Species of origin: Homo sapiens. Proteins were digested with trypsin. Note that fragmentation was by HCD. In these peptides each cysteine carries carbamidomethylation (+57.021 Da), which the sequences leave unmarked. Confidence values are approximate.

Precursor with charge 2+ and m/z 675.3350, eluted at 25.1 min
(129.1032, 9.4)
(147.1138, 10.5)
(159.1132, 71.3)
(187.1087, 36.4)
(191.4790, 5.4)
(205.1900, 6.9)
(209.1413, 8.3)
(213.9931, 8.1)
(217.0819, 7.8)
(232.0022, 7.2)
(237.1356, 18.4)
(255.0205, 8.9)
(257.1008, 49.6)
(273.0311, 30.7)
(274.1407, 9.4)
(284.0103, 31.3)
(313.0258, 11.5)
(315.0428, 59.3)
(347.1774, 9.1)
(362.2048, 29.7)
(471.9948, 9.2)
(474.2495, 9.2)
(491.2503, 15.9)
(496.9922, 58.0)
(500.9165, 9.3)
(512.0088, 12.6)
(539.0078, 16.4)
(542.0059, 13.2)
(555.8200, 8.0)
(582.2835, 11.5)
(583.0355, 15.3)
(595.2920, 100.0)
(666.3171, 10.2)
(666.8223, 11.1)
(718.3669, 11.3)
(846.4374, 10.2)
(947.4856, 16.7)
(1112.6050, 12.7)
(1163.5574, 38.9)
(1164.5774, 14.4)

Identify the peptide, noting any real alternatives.
SVSETQNIESQK (confident)

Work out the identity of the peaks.
* 129.1032 = y1-H2O
* 147.1138 = y1
* 159.1132 = a2
* 187.1087 = b2
* 274.1407 = b3
* 362.2048 = y3
* 474.2495 = y8++
* 491.2503 = y4
* 582.2835 = y10++
* 666.8223 = precursor-NH3++
* 846.4374 = y7
* 947.4856 = y8
* 1163.5574 = y10

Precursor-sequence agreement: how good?
Against the calculated m/z of 675.3308, the error is +6.2 ppm.

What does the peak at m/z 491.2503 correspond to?
The peak at m/z 491.2503 is the ion y4, which here means the last 4 residues (ESQK), charge 1+.

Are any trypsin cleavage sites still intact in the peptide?
None present.

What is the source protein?
Shieldin complex subunit 2 (SHLD2, Q86V20), residues 95 to 106.